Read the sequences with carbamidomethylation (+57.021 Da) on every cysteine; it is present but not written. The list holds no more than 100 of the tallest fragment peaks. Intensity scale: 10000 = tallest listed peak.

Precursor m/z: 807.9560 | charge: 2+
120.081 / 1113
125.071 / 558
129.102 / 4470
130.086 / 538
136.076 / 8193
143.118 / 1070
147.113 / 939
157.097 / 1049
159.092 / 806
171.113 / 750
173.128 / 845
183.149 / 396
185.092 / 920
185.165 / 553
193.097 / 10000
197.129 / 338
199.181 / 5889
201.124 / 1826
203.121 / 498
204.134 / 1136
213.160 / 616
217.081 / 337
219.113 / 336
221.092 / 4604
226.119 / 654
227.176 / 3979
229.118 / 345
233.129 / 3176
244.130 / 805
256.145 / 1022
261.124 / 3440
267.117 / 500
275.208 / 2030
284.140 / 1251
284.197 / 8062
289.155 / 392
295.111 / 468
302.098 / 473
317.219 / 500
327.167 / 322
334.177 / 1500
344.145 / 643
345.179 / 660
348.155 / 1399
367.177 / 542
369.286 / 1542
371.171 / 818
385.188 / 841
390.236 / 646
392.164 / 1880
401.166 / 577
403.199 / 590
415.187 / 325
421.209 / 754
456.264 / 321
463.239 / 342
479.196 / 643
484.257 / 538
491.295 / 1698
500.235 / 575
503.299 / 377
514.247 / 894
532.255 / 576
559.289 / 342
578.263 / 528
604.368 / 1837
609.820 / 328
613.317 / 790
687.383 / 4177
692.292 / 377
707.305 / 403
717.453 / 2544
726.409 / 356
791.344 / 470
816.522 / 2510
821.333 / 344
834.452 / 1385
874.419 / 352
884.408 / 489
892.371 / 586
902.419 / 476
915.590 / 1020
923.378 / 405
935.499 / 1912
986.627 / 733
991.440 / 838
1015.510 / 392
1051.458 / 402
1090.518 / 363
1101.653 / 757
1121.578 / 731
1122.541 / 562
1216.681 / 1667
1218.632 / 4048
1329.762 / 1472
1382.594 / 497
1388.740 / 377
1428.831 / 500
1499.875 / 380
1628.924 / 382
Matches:
  LIGLPWTFPSWIGK: 99%
Mods: none; Formula: C82H119N17O17; Theoretical neutral mass: 1613.8970 Da; Matched intensity: 34%; Protein's organism: Gallus gallus
Annotation:
m/z 147.113: y1
m/z 204.134: y2
m/z 317.219: y3
m/z 503.299: y4
m/z 687.383: y6
m/z 834.452: y7
m/z 935.499: y8
m/z 1121.578: y9
m/z 1218.632: y10
m/z 609.820: y10²⁺
m/z 1388.740: y12
m/z 227.176: b2
m/z 284.197: b3
m/z 129.102: y1-H2O
m/z 130.086: y1-NH3
m/z 199.181: a2
m/z 367.177: internal PWT-H2O
m/z 371.171: internal PSW
m/z 385.188: internal PWT
m/z 484.257: internal PSWI
m/z 532.255: internal PWTF
m/z 120.081: immonium F
m/z 159.092: immonium W

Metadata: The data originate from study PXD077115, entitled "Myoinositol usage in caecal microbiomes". Sample origin: Gallus gallus. Recorded for this sample: material: enrichment culture cell pellet from caecal digesta; treatment: 13C-labelled myo-inositol, 1 mM; dose: 1 mM; time: 8 hour incubation; medium: anaerobic minimal medium, 39 °C. Digestion of the proteins employed trypsin. Recorded with HCD fragmentation (instrument: Q Exactive HF).